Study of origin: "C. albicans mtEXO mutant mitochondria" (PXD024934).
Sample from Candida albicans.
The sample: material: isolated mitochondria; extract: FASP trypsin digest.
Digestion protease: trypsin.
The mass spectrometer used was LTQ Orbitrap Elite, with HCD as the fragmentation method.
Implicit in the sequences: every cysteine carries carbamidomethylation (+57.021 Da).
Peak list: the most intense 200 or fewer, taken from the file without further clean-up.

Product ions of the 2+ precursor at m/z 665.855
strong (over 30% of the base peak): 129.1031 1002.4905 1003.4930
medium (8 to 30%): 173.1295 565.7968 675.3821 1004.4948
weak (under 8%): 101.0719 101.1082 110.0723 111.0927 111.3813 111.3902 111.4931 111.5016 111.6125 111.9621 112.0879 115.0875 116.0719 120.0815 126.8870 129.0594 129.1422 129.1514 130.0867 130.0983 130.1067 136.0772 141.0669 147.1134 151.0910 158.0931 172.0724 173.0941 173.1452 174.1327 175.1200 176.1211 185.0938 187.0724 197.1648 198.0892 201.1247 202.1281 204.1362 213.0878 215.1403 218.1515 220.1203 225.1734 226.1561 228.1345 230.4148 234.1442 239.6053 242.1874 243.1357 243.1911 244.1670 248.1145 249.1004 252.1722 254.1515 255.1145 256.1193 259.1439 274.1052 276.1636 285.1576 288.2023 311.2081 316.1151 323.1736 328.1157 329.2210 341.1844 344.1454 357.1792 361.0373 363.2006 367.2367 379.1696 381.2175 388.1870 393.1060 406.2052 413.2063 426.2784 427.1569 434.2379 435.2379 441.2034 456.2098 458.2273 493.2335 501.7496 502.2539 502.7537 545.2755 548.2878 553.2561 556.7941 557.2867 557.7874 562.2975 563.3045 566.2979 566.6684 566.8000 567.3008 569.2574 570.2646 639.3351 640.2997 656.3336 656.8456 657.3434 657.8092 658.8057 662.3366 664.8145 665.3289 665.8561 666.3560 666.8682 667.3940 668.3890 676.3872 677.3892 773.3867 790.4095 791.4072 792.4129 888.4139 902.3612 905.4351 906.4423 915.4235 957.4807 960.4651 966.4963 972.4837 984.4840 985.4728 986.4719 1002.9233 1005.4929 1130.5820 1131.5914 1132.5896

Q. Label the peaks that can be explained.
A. 175.1200 = y1 +R, 363.2006 = y3 +ST, 434.2379 = y4 +A, 562.2975 = y5 +Q, 675.3821 = y6 +L, 790.4095 = y7 +D, 905.4351 = y8 +D, 1002.4905 = y9 +P, 501.7496 = y9(2+), 1130.5820 = y10 +K, 565.7968 = y10(2+), 201.1247 = b2 +SL, 329.2210 = b3 +K, 656.3336 = b6 +PDD, 158.0931 = y1-NH3, 259.1439 = y2-NH3, 545.2755 = y5-NH3, 773.3867 = y7-NH3, 888.4139 = y8-NH3, 984.4840 = y9-H2O, 985.4728 = y9-NH3, 493.2335 = y9-NH3(2+), 556.7941 = y10-H2O(2+), 557.2867 = y10-NH3(2+), 311.2081 = b3-H2O, 173.1295 = a2, 656.8456 = precursor-H2O(2+), 657.3434 = precursor-NH3(2+), 665.8561 = precursor(2+), 185.0938 = PD-CO internal, 213.0878 = PD internal, 226.1561 = KP internal, 242.1874 = LK internal, 328.1157 = PDD internal, 341.1844 = KPD internal, 344.1454 = DDL internal, 357.1792 = DLQ internal, 388.1870 = QAST internal, 441.2034 = PDDL internal, 456.2098 = KPDD internal, 569.2574 = PDDLQ internal, 640.2997 = PDDLQA internal, 101.0719 = imm. Q, 101.1082 = imm. K, 112.0879 = imm. R-NH3, 174.1327 = a2 isotope, 176.1211 = y1 isotope, 202.1281 = b2 isotope, 243.1911 = LK internal isotope, 435.2379 = y4 isotope, 502.2539 = y9(2+) isotope, 502.7537 = y9(2+) 2nd isotope, 557.7874 = y10-NH3(2+) isotope, 563.3045 = y5 isotope, 566.2979 = y10(2+) isotope, 566.8000 = y10(2+) 2nd isotope, 567.3008 = y10(2+) 3rd isotope, 570.2646 = PDDLQ internal isotope, 666.3560 = precursor(2+) isotope, 676.3872 = y6 isotope, 677.3892 = y6 2nd isotope, 791.4072 = y7 isotope, 792.4129 = y7 2nd isotope, 906.4423 = y8 isotope, 986.4719 = y9-NH3 isotope, 1003.4930 = y9 isotope, 1004.4948 = y9 2nd isotope, 1005.4929 = y9 3rd isotope, 1131.5914 = y10 isotope, 1132.5896 = y10 2nd isotope

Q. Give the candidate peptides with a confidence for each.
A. SLKPDDLQASTR
Confidence: 0.99

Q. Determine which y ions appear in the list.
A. y1, y3, y4, y5, y6, y7, y8, y9 and y10.

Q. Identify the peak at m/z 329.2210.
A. m/z 329.2210: b3, the first 3 residues (SLK), charge 1+.

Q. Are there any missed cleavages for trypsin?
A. Count: 0.

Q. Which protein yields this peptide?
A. Elongation factor G, mitochondrial (MEF1, Q5AL45), residues 56 to 67.